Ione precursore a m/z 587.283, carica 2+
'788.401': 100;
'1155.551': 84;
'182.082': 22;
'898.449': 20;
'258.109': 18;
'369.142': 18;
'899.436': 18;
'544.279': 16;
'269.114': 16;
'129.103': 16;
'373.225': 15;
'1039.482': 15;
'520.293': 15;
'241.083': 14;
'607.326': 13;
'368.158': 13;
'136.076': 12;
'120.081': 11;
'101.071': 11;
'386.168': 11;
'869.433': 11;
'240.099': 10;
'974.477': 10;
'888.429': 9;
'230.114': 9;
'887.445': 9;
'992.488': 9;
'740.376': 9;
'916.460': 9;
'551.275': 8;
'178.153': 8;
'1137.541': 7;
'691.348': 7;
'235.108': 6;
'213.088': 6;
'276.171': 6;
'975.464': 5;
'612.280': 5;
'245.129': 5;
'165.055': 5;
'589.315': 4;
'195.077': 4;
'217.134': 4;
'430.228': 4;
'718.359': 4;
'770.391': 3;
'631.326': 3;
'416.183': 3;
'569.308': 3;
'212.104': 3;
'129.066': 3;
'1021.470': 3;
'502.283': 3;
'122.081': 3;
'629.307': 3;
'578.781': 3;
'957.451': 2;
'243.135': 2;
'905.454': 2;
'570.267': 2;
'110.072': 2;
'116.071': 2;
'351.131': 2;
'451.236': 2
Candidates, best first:
* QEQPFKFSY	0.99
Modified residues: none
Monoisotopic mass: 1172.5502 Da
Share of listed intensity explained: 68%
Backbone bonds with an ion: 7 of 8
Protein match: ETS translocation variant 1 (ETV1, P50549)
Labelled peaks: 182.082 is y1; 269.114 is y2; 416.183 is y3; 544.279 is y4; 691.348 is y5; 788.401 is y6; 916.460 is y7; 258.109 is b2; 386.168 is b3; 905.454 is b7; 992.488 is b8; 770.391 is y6-H2O; 898.449 is y7-H2O; 899.436 is y7-NH3; 240.099 is b2-H2O; 241.083 is b2-NH3; 368.158 is b3-H2O; 369.142 is b3-NH3; 612.280 is b5-H2O; 740.376 is b6-H2O; 887.445 is b7-H2O; 888.429 is b7-NH3; 974.477 is b8-H2O; 975.464 is b8-NH3; 101.071 is a1; 230.114 is a2; 217.134 is int PF-CO; 235.108 is int FS; 245.129 is int PF; 276.171 is int FK; 373.225 is int PFK; 520.293 is int PFKF; 607.326 is int PFKFS; 120.081 is F immonium; 136.076 is Y immonium

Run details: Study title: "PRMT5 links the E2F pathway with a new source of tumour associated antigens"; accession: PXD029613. In terms of species, the sample is from Homo sapiens. The sample: strain: HCT116; material: colon cancer cells. The peptides went into the measurement without being digested by a protease. The peptides were measured on Orbitrap Fusion Lumos.